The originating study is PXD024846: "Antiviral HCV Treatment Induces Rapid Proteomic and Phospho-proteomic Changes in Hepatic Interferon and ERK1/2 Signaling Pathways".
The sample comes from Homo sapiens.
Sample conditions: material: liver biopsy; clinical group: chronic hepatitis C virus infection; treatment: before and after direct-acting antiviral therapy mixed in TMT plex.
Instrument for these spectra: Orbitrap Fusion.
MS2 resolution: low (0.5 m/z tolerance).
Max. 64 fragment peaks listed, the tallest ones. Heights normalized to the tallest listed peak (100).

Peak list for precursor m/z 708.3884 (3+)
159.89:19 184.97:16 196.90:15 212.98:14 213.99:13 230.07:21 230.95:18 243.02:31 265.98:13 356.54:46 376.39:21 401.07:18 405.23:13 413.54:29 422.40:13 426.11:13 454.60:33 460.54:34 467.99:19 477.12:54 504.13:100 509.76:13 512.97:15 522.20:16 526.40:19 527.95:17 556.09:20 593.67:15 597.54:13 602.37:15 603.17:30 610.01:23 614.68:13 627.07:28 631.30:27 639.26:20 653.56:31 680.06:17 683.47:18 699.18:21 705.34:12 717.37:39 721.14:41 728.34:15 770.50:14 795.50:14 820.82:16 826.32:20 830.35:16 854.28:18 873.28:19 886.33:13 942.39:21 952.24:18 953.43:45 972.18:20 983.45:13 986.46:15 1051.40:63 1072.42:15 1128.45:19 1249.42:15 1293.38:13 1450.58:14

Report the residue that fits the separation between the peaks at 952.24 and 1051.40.
The match is valine (V): gap 99.16, residue mass 99.07.

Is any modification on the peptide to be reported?
Affirmative: a TMT 6/10/11-plex tag on the N-terminus, phosphorylation on T4 and a TMT 6/10/11-plex tag on K14.

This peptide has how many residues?
14 residues long.

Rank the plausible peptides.
(+229.16)-QADT(+79.97)LNVIELNVQK(+229.16)
Confidence: 99%

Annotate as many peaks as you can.
y1	376.39
y2	504.13
y3	603.17
y4	717.37
y5	830.35
y7	1072.42
b6	952.24
b7	1051.40
b7(2+)	526.40
b9	1293.38
y6-17	942.39
b6-98	854.28
b7-98	953.43
b7-98(2+)	477.12
a2	401.07

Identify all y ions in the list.
y1, y2, y3, y4, y5 and y7.

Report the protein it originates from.
Syntaxin-11 (STX11, O75558), residues 238 to 251.

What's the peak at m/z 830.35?
The ion at m/z 830.35 is y5, corresponding to the last 5 residues (LNVQK), charge 1+.

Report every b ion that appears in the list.
b6, b7 and b9.